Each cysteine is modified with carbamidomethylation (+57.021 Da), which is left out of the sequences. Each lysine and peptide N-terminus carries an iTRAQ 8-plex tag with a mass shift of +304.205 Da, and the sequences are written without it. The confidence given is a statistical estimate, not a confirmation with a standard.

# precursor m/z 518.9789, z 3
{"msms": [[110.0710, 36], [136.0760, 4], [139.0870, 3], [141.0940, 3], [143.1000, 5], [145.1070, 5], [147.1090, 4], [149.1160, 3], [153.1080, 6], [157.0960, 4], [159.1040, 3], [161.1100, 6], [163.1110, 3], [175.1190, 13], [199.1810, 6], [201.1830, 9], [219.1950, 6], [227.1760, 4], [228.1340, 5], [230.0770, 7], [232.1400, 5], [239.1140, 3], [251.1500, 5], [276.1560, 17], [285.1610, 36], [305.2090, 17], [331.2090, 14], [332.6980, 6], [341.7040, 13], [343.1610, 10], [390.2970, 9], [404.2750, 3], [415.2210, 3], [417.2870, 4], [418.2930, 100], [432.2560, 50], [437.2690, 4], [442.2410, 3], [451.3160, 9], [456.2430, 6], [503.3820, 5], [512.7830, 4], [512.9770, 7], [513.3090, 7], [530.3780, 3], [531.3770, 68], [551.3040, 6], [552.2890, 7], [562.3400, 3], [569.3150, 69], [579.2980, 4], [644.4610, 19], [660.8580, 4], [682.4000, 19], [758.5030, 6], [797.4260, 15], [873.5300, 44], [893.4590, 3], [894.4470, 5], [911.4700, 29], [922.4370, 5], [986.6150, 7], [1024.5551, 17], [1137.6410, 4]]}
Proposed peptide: IILNDIHTGVR (0.99)
Modifications: only the fixed ones
Elemental formula: C62[13C]7H119N20[15N]O19
Monoisotopic mass: 1553.9196 Da
Precursor error: -3.1 ppm
Matched intensity: 84%
Backbone bonds with an ion: 9 of 10
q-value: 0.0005
Source protein: Uncharacterized protein (PTTT1_LOCUS11154, A0A8J9SYL6)
Location: 1721-1731
Species: Phaeodactylum tricornutum
Precursor neutral mass: 1553.915 Da
Peak assignments: b1+ at 418.29, y5+ at 569.32, b2+ at 531.38, y4+ at 432.26, b5+ at 873.53, y5++ at 285.16, imm(H) at 110.07, y8+ at 911.47, y6+ at 682.40, b3+ at 644.46, y5-H2O++ at 276.16, y9+ at 1024.56, y7+ at 797.43, y3+ at 331.21, y6++ at 341.70, y1+ at 175.12, int LND at 343.16, a1+ at 390.30, parent-NH3+++ at 513.31, b6+ at 986.62, y5-NH3+ at 552.29, parent-H2O+++ at 512.98, int ND at 230.08, y8++ at 456.24, int IL-CO at 199.18, y5-H2O+ at 551.30, b4+ at 758.50, y6-H2O++ at 332.70, a2+ at 503.38, int LN at 228.13, y8-NH3+ at 894.45, int IH at 251.15, int IL at 227.18, int GV at 157.10, y10+ at 1137.64, y9++ at 512.78, int HT at 239.11, b7++ at 562.34, y8-H2O+ at 893.46

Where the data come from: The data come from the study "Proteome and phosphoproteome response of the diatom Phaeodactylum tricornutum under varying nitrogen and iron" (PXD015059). Source species: Phaeodactylum tricornutum. Conditions of this sample: material: cells. Proteins were proteolysed with trypsin. MS used: LTQ Orbitrap Velos.